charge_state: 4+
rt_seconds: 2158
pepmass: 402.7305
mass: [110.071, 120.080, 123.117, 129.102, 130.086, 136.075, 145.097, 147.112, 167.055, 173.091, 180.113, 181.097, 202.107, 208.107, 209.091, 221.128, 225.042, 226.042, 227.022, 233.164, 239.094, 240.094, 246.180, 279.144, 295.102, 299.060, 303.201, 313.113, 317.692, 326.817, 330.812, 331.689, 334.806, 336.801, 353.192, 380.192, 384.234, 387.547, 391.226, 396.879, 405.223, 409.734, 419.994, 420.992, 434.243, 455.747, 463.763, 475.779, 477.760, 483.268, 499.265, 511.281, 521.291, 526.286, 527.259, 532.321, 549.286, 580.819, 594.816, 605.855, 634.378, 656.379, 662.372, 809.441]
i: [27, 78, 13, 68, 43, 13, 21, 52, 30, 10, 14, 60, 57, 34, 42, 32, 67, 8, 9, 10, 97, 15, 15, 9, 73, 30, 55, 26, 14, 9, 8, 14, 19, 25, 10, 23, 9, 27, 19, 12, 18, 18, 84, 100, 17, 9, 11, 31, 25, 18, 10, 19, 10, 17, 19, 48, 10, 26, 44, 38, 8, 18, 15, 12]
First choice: QPATFLARSPHVGVK
Match probability: 99%
Close rivals: none close
Mods: none
Calculated mass: 1606.8944 Da
Error: -0.9 ppm
Explained intensity: 39%
Bonds covered: 7 of 14
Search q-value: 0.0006
From protein: Progranulin (GRN, P28799)
Location: 503-517
Peak labels:
mz,ion
120.080,Imm-F
129.102,y1-H2O
303.201,y3
147.112,y1
532.321,y10(2+)
594.816,b11-H2O(2+)
130.086,y1-NH3
209.091,b2-NH3
605.855,y11(2+)
208.107,b2-H2O
475.779,y9(2+)
110.071,Imm-H
477.760,b9-H2O(2+)
380.192,b4-H2O
527.259,b5-H2O
656.379,y12(2+)
434.243,b8-H2O(2+)
526.286,b10-H2O(2+)
246.180,y2
279.144,b3-H2O

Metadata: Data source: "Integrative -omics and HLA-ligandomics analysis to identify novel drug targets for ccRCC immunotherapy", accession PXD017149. The material is from Homo sapiens. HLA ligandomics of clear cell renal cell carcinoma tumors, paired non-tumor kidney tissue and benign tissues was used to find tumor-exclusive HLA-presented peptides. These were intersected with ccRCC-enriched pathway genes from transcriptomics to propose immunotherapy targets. Digestion: none; peptides measured without protease treatment. MS2 spectra: HCD, acquired on LTQ Orbitrap.